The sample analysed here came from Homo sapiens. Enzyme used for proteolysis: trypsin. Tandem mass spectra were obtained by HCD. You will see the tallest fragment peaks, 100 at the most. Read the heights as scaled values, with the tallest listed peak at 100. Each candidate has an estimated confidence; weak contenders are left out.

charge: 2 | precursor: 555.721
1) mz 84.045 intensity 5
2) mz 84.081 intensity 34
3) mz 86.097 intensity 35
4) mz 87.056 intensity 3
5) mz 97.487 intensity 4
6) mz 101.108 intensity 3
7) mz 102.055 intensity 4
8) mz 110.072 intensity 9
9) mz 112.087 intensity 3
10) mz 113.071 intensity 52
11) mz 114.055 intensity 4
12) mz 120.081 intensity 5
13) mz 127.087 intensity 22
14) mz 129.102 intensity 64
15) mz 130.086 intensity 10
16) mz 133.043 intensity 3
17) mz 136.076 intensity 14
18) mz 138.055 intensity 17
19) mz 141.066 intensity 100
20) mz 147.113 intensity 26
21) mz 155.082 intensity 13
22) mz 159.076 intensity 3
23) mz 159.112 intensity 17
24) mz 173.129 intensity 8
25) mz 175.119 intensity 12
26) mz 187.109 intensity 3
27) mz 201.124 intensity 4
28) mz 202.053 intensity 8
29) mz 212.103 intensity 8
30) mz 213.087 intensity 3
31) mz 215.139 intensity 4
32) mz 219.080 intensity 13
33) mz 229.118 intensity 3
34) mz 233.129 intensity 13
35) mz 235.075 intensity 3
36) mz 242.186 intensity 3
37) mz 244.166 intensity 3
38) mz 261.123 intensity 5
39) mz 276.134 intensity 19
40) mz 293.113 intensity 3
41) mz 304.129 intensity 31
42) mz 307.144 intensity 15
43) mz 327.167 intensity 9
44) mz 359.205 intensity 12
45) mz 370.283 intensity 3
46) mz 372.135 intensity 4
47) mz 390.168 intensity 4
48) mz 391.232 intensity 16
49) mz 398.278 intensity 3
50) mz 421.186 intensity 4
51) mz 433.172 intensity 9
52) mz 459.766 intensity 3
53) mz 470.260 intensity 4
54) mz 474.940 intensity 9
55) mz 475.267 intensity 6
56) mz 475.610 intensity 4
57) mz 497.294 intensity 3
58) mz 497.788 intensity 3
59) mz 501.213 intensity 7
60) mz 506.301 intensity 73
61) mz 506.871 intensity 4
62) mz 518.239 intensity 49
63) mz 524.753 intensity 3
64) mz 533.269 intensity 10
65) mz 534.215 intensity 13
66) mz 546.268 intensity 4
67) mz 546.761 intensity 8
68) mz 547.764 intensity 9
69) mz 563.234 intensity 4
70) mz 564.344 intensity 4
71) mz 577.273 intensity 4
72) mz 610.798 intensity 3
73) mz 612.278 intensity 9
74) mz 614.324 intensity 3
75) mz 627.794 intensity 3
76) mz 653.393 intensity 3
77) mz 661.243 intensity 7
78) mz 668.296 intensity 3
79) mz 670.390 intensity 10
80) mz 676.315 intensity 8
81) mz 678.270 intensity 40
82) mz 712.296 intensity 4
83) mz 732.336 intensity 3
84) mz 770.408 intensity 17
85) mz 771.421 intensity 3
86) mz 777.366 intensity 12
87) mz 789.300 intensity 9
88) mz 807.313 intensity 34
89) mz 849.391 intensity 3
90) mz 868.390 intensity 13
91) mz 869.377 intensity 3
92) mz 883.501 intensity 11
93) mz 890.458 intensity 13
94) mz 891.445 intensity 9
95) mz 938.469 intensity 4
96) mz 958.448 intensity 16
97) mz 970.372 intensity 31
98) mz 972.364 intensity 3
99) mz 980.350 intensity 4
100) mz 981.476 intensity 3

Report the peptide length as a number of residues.
8 amino acid residues.

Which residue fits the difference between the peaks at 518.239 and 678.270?
The residue matching the gap of 160.031 is cysteine (C) with carbamidomethylation, residue mass 160.031.

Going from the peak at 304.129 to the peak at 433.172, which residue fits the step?
Taking the difference yields 129.043, in agreement with glutamate (E), residue mass 129.043.

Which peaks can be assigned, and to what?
{"y1": 147.113, "y2": 307.144, "y3": 421.186, "y4": 518.239, "y5": 678.270, "y6": 807.313, "y7": 970.372, "b1": 141.066, "b2": 304.129, "b3": 433.172, "y1-18": 129.102, "y1-17": 130.086, "y4-17": 501.213, "y5-17": 661.243, "y6-18": 789.300, "a1": 113.071, "a2": 276.134, "int(C[Carbamidomethyl]PN)": 372.135, "immonium E-18": 84.045, "immonium K-17": 84.081, "immonium N": 87.056, "immonium K": 101.108, "immonium E": 102.055, "immonium C(cam)": 133.043, "immonium Y": 136.076}

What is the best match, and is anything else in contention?
[Carbamyl]-PYEC[Carbamidomethyl]PNC[Carbamidomethyl]K [99%]